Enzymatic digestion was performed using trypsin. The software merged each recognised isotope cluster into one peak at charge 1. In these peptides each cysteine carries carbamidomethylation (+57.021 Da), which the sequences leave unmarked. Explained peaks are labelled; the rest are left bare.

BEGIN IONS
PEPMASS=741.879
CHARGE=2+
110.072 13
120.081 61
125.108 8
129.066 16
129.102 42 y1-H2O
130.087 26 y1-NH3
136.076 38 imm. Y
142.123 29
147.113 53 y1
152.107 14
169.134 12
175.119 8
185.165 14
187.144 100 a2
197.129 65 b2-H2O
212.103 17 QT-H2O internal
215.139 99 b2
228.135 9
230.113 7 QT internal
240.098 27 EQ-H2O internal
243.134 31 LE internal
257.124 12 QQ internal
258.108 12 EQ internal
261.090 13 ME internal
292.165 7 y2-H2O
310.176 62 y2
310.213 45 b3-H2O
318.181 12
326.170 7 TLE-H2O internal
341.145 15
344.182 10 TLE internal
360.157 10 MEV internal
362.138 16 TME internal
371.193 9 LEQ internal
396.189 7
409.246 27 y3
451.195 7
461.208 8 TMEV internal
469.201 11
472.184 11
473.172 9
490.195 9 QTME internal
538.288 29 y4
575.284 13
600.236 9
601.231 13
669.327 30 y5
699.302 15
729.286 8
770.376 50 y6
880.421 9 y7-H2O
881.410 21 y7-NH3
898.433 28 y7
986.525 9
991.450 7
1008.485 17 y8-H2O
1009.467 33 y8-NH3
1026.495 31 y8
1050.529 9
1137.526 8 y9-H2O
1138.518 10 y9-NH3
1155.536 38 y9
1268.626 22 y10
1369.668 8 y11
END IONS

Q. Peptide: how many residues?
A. 12 residues in total.

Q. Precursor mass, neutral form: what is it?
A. Evaluating 2 × (m/z − 1.00728) gives 1481.743 Da.

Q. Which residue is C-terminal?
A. K (lysine).

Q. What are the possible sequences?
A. LTLEQQTMEVYK
Estimated confidence: high

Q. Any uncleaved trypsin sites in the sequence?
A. Missed sites: 0.

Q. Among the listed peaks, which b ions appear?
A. b2.